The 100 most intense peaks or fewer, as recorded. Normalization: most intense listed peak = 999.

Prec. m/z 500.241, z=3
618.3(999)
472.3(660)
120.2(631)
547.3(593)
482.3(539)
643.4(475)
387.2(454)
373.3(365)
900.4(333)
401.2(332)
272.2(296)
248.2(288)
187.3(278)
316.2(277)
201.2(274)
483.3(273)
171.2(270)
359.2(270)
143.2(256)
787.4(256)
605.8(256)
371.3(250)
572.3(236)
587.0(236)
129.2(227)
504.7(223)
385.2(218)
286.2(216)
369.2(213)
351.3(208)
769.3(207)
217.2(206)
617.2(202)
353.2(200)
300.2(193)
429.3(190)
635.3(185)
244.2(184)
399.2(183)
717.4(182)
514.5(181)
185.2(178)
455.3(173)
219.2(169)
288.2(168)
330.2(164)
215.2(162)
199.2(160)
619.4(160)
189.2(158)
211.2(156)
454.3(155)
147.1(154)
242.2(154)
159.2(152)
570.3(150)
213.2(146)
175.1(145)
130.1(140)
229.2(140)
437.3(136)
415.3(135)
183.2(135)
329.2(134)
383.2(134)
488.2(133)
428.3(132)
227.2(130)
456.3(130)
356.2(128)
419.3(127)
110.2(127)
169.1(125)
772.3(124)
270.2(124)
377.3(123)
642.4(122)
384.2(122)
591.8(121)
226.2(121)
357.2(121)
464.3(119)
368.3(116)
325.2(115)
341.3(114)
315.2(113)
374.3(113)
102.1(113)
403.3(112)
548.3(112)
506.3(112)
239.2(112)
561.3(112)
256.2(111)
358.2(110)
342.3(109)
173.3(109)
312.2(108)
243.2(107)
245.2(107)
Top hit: SESMAEFVAGLETK
How sure: 99%
Modified residues: none | Calculated mass: 1497.7021 Da | Bonds covered: 9 of 13 | Taxon: Salmonella phage | Order taken from the database: S1-E2, S3-A5, G10-L11
Matched peaks: [(120.2, "imm. F"), (147.1, "y1"), (189.2, "a2 or y3++"), (217.2, "b2"), (248.2, "y2"), (359.2, "y7++ or y3-H2O"), (377.3, "y3"), (506.3, "b5"), (547.3, "y5"), (548.3, "y5 M+1"), (618.3, "y6"), (619.4, "y6 M+1"), (635.3, "b6"), (717.4, "y7")]

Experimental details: Species sampled: Salmonella phage SPN3US. Recorded for this sample: material: cells; medium: M9CA medium with glucose. Protease used: trypsin. The data come from Orbitrap Fusion Lumos. Low-resolution MS/MS; allow 0.5 m/z on fragment masses.